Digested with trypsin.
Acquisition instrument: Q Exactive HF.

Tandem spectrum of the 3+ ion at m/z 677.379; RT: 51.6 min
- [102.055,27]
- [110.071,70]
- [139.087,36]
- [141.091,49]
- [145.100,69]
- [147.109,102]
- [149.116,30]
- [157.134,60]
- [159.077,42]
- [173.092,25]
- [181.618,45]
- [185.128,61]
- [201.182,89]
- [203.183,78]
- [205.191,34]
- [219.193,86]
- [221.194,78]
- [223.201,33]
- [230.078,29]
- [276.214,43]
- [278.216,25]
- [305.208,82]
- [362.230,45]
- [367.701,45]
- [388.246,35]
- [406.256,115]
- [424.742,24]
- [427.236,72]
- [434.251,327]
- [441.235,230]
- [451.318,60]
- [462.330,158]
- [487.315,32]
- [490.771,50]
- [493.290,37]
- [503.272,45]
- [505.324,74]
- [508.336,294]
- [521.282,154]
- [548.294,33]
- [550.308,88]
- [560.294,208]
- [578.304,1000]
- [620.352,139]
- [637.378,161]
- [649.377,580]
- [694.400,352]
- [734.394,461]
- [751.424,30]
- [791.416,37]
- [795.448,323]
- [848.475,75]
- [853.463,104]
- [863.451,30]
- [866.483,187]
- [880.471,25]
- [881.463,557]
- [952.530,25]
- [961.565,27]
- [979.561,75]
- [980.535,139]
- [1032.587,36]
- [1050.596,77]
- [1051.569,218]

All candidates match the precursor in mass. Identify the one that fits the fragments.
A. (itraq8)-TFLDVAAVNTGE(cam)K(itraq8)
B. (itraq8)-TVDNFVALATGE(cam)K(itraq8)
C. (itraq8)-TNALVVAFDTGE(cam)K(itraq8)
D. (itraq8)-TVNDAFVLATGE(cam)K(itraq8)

Choice B, (itraq8)-TVDNFVALATGE(cam)K(itraq8).

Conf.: probable, 90%
Peak annotations: 406.256 b1 | 424.742 y5-H2O²⁺ | 451.318 y1 | 487.315 b2-H2O | 505.324 b2 | 620.352 b3 | 637.378 y2 | 694.400 y3 | 734.394 b4 | 795.448 y4 | 848.475 y5-H2O | 853.463 a5 | 863.451 b5-H2O | 866.483 y5 | 881.463 b5 | 952.530 a6 | 961.565 y6-H2O | 979.561 y6 | 980.535 b6 | 1032.587 y7-H2O | 1050.596 y7 | 1051.569 b7